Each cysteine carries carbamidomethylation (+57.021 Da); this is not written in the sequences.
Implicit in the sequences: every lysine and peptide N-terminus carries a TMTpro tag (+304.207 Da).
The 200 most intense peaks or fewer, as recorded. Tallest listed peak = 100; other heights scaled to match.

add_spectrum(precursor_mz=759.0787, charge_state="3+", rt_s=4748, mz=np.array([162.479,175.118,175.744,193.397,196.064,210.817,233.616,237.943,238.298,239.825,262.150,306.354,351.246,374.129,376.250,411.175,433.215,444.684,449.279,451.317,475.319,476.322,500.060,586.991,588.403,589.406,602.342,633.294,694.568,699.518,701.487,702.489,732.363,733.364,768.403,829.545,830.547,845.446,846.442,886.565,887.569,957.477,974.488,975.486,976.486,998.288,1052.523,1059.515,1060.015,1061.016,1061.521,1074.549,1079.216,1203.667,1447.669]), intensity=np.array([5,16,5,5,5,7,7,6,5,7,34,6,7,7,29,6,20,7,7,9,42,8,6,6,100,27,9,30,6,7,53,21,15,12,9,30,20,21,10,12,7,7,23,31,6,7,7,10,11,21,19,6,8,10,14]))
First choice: AVILQGSNDVELVAEGNSR [firm, 99%]
Mods: only the fixed ones
Monoisotopic mass: 2274.2140 Da
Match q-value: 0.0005
Precursor neutral mass: 2274.214 Da
Fragment assignments: 175.118 -> y1, 262.150 -> y2, 433.215 -> y4, 633.294 -> y6, 732.363 -> y7, 845.446 -> y8, 974.488 -> y9, 376.250 -> b1, 475.319 -> b2, 588.403 -> b3, 701.487 -> b4, 829.545 -> b5, 886.565 -> b6, 374.129 -> int GSND, 476.322 -> b2 M+1, 589.406 -> b3 M+1, 702.489 -> b4 M+1, 733.364 -> y7 M+1, 830.547 -> b5 M+1, 846.442 -> y8 M+1, 887.569 -> b6 M+1

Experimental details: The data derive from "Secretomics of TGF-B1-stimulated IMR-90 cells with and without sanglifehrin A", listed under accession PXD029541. Sample species: Homo sapiens. The study asks whether the natural product sanglifehrin A, which targets the collagen chaperone cyclophilin B, reduces collagen secretion by activated myofibroblasts. The secreted proteins of TGF-beta1-stimulated IMR-90 lung fibroblasts, with and without sanglifehrin A, were profiled by TMT-labelled quantitative proteomics. Each run holds a fraction of one multiplexed pool. The proteins underwent trypsin digestion.